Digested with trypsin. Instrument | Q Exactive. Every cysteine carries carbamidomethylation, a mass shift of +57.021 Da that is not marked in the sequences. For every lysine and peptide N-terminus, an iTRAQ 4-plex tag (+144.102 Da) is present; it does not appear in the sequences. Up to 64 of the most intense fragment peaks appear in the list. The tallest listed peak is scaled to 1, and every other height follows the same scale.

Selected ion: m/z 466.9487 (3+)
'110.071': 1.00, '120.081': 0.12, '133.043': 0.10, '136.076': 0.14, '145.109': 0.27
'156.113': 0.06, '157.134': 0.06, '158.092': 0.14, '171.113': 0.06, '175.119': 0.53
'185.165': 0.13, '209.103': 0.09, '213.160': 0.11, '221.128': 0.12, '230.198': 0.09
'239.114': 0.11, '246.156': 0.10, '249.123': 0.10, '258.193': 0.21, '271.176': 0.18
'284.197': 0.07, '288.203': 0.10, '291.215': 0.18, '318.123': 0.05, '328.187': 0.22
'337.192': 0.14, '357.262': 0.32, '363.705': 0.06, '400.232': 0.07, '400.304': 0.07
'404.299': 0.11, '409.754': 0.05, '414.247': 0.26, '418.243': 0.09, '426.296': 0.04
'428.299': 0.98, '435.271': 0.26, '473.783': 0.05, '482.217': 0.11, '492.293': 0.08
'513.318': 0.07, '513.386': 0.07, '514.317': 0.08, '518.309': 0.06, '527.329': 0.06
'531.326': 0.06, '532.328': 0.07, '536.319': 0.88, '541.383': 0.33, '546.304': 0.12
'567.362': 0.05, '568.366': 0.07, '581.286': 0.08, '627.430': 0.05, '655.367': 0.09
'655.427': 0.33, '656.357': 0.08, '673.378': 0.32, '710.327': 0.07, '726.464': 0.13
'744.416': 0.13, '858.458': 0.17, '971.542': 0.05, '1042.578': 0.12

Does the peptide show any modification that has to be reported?
None.

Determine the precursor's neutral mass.
The m/z less the proton mass (1.00728), all multiplied by 3, is 1397.824 Da.

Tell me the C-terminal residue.
Arginine [R].

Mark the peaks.
175.119 y1 | 288.203 y2 | 435.271 y3 | 536.319 y4 | 673.378 y5 | 337.192 y5 2+ | 744.416 y6 | 858.458 y7 | 971.542 y8 | 1042.578 y9 | 258.193 b1 | 357.262 b2 | 428.299 b3 | 541.383 b4 | 655.427 b5 | 726.464 b6 | 158.092 y1-NH3 | 271.176 y2-NH3 | 418.243 y3-NH3 | 518.309 y4-H2O | 655.367 y5-H2O | 656.357 y5-NH3 | 328.187 y5-H2O 2+ | 363.705 y6-H2O 2+ | 473.783 b8-H2O 2+ | 230.198 a1 | 400.304 a3 | 513.386 a4 | 627.430 a5 | 171.113 internal VA | 209.103 internal AH | 221.128 internal TF-CO | 239.114 internal HT | 249.123 internal TF | 284.197 internal VAL | 110.071 H immonium | 120.081 F immonium | 145.109 whole tag

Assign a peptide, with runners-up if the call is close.
IVALNAHTFLR - 99%

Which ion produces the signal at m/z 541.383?
m/z 541.383 is identified as b4, representing the first 4 residues (IVAL), charge 1+.

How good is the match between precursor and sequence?
Taking 466.9494 as the calculated m/z, the error equals -1.6 ppm.

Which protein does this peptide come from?
RNA 2'-O-methyltransferase FBLL1 (Fbll1, Q80WS3), residues 239 to 249 (not unique: other genes encoding it, 1).